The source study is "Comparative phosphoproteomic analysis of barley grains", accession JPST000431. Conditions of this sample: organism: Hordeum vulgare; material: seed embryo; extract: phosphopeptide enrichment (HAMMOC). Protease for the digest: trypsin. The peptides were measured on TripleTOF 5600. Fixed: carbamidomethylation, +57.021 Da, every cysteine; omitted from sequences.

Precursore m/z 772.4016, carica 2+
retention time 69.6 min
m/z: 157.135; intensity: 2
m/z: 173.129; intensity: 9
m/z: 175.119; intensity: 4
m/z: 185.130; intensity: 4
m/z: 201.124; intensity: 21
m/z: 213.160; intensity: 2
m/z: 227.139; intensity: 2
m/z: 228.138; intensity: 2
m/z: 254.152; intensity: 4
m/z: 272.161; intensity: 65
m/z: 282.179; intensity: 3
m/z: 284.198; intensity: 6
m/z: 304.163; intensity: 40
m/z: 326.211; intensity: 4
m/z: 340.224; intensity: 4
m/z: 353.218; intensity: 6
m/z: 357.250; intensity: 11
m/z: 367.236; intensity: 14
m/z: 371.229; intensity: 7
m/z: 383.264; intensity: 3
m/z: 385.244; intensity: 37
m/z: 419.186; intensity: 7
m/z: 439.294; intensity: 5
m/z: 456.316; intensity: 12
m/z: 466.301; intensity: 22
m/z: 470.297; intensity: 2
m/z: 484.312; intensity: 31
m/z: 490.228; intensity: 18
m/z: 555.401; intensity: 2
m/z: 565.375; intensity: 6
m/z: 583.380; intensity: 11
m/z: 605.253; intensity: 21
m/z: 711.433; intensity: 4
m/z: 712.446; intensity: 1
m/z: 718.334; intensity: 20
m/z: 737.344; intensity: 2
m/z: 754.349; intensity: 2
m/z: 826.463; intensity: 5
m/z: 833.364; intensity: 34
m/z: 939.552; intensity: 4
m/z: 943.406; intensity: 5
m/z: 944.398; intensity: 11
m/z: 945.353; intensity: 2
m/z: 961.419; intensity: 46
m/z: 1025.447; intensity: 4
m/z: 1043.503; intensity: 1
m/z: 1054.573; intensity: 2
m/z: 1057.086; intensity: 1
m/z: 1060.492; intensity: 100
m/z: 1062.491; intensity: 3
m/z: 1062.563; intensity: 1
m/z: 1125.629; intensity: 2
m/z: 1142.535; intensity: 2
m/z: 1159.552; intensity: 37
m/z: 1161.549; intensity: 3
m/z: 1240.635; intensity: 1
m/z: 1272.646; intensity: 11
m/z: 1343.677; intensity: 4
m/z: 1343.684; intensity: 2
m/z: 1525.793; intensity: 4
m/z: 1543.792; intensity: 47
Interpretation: SLALVVQDIDADER
Match probability: 99%
Competing matches: nothing close
Mods: none | Elemental formula: C65H110N18O25 | Calculated monoisotopic mass: 1542.7890 Da | Error: -0.2 ppm | Observed mass: 1542.789 Da | Order not shown by the fragments: S1-L2
What each peak is: 175.119: y1, 304.163: y2, 419.186: y3, 490.228: y4, 605.253: y5, 718.334: y6, 833.364: y7, 961.419: y8, 1060.492: y9, 1159.552: y10, 1272.646: y11, 1343.677: y12, 201.124: b2, 272.161: b3, 385.244: b4, 484.312: b5, 583.380: b6, 711.433: b7, 826.463: b8, 939.552: b9, 1054.573: b10, 1125.629: b11, 1240.635: b12, 943.406: y8-H2O, 944.398: y8-NH3, 1142.535: y10-NH3, 254.152: b3-H2O, 367.236: b4-H2O, 466.301: b5-H2O, 565.375: b6-H2O, 173.129: a2, 357.250: a4, 456.316: a5, 1543.792: p, 213.160: int(LV), 284.198: int(ALV), 383.264: int(ALVV)